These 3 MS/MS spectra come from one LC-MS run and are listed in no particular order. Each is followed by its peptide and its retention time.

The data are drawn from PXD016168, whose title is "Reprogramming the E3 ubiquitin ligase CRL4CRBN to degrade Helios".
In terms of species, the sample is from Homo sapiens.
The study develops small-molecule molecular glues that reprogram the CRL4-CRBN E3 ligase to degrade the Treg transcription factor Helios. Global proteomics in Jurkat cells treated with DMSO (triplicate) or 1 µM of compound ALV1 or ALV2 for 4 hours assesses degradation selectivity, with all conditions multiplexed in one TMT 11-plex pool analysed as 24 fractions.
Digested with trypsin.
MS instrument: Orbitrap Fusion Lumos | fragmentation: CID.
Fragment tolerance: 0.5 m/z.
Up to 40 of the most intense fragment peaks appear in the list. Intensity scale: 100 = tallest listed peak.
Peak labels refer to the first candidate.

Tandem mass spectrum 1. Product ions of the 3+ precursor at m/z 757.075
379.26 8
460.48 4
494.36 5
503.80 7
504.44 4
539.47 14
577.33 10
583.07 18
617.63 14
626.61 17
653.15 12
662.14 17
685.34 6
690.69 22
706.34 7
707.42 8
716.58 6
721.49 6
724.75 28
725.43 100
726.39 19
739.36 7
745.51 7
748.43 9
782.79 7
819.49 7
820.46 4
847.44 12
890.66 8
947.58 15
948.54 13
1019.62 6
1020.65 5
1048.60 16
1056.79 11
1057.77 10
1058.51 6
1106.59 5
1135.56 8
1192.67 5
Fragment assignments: 577.33 is y5, 706.34 is y6, 819.49 is y7, 947.58 is y9, 1192.67 is y12, 745.51 is b3, 460.48 is b5^2, 503.80 is b6^2, 539.47 is b7^2, 583.07 is b8^2, 626.61 is b9^2, 662.14 is b10^2, 690.69 is b11^2, 725.43 is b12^2, 782.79 is b13^2, 847.44 is b14^2, 617.63 is b9-18^2, 653.15 is b10-18^2, 820.46 is y7 isotope
ID: (tmt)-K(tmt)ASSSSASSAGALESSLDR
Est. probability: 99%
RT (min): 41.8

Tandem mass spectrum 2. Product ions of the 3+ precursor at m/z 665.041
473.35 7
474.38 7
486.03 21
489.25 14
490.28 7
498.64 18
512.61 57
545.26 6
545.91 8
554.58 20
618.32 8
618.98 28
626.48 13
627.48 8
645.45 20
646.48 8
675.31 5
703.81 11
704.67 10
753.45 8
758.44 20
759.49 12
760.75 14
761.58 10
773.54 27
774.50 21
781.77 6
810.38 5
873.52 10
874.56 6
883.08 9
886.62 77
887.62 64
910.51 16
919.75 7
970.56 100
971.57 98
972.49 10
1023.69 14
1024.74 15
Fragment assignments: 489.25 is y5, 645.45 is y7, 758.44 is y8, 873.52 is y9, 970.56 is y10, 486.03 is y10^2, 554.58 is y11^2, 626.48 is b4, 773.54 is b5, 886.62 is b6, 1023.69 is b7, 512.61 is b7^2, 618.32 is b9^2, 703.81 is b11^2, 545.26 is y11-18^2, 646.48 is y7 isotope, 759.49 is y8 isotope, 874.56 is y9 isotope
ID: (tmt)-PSVLFLHPDLGVGGAER
Est. probability: 99%
RT (min): 146.1

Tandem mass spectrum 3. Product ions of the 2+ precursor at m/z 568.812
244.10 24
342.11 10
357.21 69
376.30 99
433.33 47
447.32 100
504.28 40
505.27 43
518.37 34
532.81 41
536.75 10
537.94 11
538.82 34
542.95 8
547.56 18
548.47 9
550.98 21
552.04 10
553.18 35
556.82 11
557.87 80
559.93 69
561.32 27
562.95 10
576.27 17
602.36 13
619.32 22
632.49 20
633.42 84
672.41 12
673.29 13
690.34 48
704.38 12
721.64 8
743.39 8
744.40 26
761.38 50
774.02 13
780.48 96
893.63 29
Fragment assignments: 376.30 is y1, 447.32 is y2, 518.37 is y3, 633.42 is y4, 780.48 is y5, 893.63 is y6, 244.10 is b2, 357.21 is b3, 504.28 is b4, 619.32 is b5, 690.34 is b6, 761.38 is b7, 602.36 is b5-17, 672.41 is b6-18, 673.29 is b6-17, 743.39 is b7-18, 744.40 is b7-17, 559.93 is precursor-18^2
ID: NELFDAAK(tmt)
Est. probability: 99%
RT (min): 48.3